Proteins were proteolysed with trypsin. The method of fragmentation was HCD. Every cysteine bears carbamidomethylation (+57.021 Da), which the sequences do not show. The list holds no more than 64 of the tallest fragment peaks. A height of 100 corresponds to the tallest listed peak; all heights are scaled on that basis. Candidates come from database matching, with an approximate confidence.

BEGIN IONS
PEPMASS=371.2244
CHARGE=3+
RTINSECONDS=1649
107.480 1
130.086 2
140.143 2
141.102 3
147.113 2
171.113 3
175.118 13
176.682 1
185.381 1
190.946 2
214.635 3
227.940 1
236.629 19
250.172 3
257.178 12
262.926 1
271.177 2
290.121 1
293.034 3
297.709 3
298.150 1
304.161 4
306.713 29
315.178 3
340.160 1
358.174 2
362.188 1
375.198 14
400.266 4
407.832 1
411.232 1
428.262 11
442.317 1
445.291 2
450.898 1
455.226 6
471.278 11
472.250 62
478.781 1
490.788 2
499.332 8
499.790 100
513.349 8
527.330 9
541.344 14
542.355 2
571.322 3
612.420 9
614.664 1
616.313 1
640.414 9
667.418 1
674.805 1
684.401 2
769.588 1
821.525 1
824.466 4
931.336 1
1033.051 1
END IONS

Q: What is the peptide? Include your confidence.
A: LGTRLVPAER (99%)

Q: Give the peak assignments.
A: 171.11 b2+, 175.12 y1+, 214.64 b4++, 236.63 y4++, 271.18 b5++, 304.16 y2+, 315.18 internal-GTR, 358.17 y3-NH3+, 375.20 y3+, 400.27 a4+, 411.23 b4-NH3+, 428.26 b4+, 455.23 y4-NH3+, 471.28 y8++, 472.25 y4+, 490.79 y9-H2O++, 499.79 y9++, 513.35 a5+, 541.34 b5+, 571.32 y5+, 612.42 a6+, 640.41 b6+, 684.40 y6+

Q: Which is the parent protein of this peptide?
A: Caveolae-associated protein 1 (CAVIN1, Q6NZI2), residues 277 to 286.

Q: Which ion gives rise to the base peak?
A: m/z 499.790 is identified as y9++, representing the last 9 residues (GTRLVPAER), charge 2+.